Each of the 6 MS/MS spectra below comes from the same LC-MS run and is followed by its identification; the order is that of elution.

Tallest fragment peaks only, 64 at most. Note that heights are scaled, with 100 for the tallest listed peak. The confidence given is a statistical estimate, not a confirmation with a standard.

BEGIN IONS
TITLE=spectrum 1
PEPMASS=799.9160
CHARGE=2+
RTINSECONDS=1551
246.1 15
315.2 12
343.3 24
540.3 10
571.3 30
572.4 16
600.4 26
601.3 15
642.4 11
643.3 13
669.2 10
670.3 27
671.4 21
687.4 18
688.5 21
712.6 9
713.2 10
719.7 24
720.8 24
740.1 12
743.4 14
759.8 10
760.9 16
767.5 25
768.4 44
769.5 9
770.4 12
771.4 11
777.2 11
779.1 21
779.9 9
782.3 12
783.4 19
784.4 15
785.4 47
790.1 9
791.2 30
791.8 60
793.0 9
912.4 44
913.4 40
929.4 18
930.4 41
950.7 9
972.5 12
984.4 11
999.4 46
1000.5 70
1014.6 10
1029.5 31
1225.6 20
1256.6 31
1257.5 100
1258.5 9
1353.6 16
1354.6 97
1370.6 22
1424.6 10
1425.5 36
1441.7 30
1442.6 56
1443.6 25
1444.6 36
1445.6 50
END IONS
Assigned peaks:
246.1  y2
600.4  y5
687.4  y6
929.4  y8
1256.6  y10
343.3  b1
571.3  b2
670.3  b3
912.4  b5
999.4  b6
1353.6  b9
1424.6  b10
783.4  y7-18
315.2  a1
642.4  a3
770.4  a4
791.8  p-17^2
Best hit: [TMT6plex]-LC[Nethylmaleimide]VQNSPQEAR
P(correct): 0.99
Mods: a TMT 6/10/11-plex tag on the N-terminus and N-ethylmaleimide on C2
Molecular formula: C64[13C]4H112N19[15N]O22S
Monoisotopic mass: 1597.8085 Da
Cleavages seen: 7 of 10

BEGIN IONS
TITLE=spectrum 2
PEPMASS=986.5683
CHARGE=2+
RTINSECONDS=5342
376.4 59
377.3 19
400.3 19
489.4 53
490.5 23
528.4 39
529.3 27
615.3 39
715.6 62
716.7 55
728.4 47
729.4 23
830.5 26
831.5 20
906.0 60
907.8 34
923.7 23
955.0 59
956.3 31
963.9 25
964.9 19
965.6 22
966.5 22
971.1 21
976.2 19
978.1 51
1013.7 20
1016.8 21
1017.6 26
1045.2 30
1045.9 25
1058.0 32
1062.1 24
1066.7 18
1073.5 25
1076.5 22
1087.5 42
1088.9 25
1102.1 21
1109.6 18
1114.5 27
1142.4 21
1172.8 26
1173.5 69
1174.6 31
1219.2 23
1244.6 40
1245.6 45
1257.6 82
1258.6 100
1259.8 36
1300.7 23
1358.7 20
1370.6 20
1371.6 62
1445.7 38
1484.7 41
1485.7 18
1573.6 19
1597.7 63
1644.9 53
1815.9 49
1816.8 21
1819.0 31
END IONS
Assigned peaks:
376.4  y1
489.4  y2
715.6  y4
830.5  y5
1244.6  y8
400.3  b2
528.4  b3
615.3  b4
728.4  b5
1257.6  b9
1370.6  b10
377.3  y1 isotope
490.5  y2 isotope
729.4  b5 isotope
Best hit: [TMT6plex]-VAQSLC[Nethylmaleimide]GEDLIIK[TMT6plex]
P(correct): 0.99
Mods: a TMT 6/10/11-plex tag on the N-terminus, N-ethylmaleimide on C6 and a TMT 6/10/11-plex tag on K13
Molecular formula: C82[13C]8H152N18[15N]2O26S
Monoisotopic mass: 1971.1116 Da
Cleavages seen: 9 of 12

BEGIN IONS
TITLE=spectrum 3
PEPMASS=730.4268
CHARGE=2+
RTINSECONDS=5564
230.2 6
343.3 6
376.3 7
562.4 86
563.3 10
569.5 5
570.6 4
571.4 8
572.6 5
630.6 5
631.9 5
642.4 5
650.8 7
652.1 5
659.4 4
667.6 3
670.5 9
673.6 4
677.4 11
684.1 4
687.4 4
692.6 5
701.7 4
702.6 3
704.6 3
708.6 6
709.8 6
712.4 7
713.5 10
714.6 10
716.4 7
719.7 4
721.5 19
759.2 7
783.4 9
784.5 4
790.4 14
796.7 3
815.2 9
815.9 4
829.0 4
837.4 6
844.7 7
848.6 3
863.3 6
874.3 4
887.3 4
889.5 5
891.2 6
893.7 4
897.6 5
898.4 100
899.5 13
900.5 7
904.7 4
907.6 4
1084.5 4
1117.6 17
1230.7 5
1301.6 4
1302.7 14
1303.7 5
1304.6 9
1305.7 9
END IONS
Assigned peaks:
376.3  y1
562.4  y2
677.4  y3
790.4  y4
889.5  y5
1117.6  y6
343.3  b1
571.4  b2
670.5  b3
783.4  b4
898.4  b5
1084.5  b6
659.4  y3-18
642.4  a3
721.5  p-18^2
563.3  y2 isotope
784.5  b4 isotope
899.5  b5 isotope
Best hit: [TMT6plex]-LC[Nethylmaleimide]VIDWK[TMT6plex]
P(correct): 0.99
Mods: a TMT 6/10/11-plex tag on the N-terminus, N-ethylmaleimide on C2 and a TMT 6/10/11-plex tag on K7
Molecular formula: C63[13C]8H112N12[15N]2O16S
Monoisotopic mass: 1458.8311 Da
Cleavages seen: 6 of 6

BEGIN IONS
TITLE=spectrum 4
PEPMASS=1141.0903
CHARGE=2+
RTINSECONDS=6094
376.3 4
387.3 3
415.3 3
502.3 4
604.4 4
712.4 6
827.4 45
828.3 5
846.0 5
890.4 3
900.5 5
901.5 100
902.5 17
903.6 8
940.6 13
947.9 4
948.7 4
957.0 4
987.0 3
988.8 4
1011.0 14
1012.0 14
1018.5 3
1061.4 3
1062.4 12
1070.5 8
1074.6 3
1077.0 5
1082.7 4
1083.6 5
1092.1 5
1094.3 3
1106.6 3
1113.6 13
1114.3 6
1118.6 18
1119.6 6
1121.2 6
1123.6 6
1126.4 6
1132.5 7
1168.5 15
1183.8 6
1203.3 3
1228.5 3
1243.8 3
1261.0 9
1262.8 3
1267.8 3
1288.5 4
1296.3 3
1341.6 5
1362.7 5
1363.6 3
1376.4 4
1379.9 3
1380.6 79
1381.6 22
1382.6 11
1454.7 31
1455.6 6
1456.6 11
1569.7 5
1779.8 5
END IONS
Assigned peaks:
376.3  y1
604.4  y2
901.5  y5
1113.6  y7
1341.6  y8
1454.7  y9
1569.7  y10
1779.8  y12
890.4  y12^2
415.3  b2
502.3  b3
712.4  b5
827.4  b6
940.6  b7
1168.5  b8
1380.6  b10
1362.7  b10-18
387.3  a2
828.3  b6 isotope
902.5  y5 isotope
1381.6  b10 isotope
1455.6  y9 isotope
Best hit: [TMT6plex]-GQSPLDLC[Nethylmaleimide]PDPSLC[Nethylmaleimide]K[TMT6plex]
P(correct): 0.99
Mods: a TMT 6/10/11-plex tag on the N-terminus, N-ethylmaleimide on C8, N-ethylmaleimide on C14 and a TMT 6/10/11-plex tag on K15
Molecular formula: C94[13C]8H163N21[15N]2O31S2
Monoisotopic mass: 2280.1536 Da
Cleavages seen: 9 of 14

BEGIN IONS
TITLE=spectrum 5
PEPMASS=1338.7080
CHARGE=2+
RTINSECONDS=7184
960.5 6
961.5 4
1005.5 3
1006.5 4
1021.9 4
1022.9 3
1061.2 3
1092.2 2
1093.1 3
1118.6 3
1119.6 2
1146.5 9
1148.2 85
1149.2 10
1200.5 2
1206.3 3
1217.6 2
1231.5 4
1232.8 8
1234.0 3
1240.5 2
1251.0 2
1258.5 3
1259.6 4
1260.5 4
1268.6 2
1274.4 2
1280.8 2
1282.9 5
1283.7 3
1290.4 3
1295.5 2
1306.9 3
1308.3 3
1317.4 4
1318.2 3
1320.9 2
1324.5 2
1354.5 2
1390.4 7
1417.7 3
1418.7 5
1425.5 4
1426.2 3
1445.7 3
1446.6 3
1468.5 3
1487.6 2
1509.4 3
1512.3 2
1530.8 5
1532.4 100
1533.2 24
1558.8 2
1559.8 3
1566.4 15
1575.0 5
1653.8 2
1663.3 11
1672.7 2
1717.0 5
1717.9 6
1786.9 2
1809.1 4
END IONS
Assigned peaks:
1005.5  y6
1118.6  y7
1530.8  y10
1717.0  y12
960.5  b7
1146.5  b9
1259.6  b10
1445.7  b11
1558.8  b12
1653.8  b13-18
961.5  b7 isotope
1119.6  y7 isotope
1260.5  b10 isotope
1717.9  y12 isotope
Best hit: [TMT6plex]-ITENASDADLWLLNSC[Nethylmaleimide]TVK[TMT6plex]
P(correct): 0.90
Mods: a TMT 6/10/11-plex tag on the N-terminus, N-ethylmaleimide on C16 and a TMT 6/10/11-plex tag on K19
Molecular formula: C112[13C]8H192N26[15N]2O38S
Monoisotopic mass: 2675.3882 Da
Cleavages seen: 6 of 18

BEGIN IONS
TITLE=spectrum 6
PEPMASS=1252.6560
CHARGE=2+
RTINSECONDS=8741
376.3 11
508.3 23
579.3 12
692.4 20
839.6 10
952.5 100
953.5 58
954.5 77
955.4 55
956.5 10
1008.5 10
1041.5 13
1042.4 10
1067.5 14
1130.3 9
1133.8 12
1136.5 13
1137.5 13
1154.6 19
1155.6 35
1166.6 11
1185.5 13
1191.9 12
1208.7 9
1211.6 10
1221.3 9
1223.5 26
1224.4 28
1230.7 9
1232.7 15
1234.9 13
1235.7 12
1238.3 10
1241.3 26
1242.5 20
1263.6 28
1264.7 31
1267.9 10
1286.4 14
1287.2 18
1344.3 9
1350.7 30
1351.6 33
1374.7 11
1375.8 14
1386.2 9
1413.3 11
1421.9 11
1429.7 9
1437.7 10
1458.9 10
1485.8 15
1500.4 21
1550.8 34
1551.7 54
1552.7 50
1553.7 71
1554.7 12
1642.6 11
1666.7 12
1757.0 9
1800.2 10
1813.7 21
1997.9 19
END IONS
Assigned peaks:
376.3  y1
952.5  y7
1067.5  y8
1166.6  y9
1263.6  y10
1350.7  y11
1550.8  y13
508.3  b2
579.3  b3
692.4  b4
954.5  b6
1041.5  b7
1154.6  b8
1437.7  b11
1136.5  b8-18
1137.5  b8-17
953.5  y7 isotope
955.4  b6 isotope
1042.4  b7 isotope
Best hit: [TMT6plex]-YDAIFDSLSPVDGFLSGDK[TMT6plex]
P(correct): 0.99
Mods: a TMT 6/10/11-plex tag on the N-terminus and a TMT 6/10/11-plex tag on K19
Molecular formula: C109[13C]8H176N22[15N]2O36
Monoisotopic mass: 2503.2888 Da
Cleavages seen: 11 of 18

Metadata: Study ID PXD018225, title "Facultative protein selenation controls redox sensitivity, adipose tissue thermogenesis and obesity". The biological source of the sample is Mus musculus. The proteins underwent trypsin digestion. MS instrument: LTQ Orbitrap Velos | fragmentation: CID. MS2 resolution: low (0.5 m/z tolerance).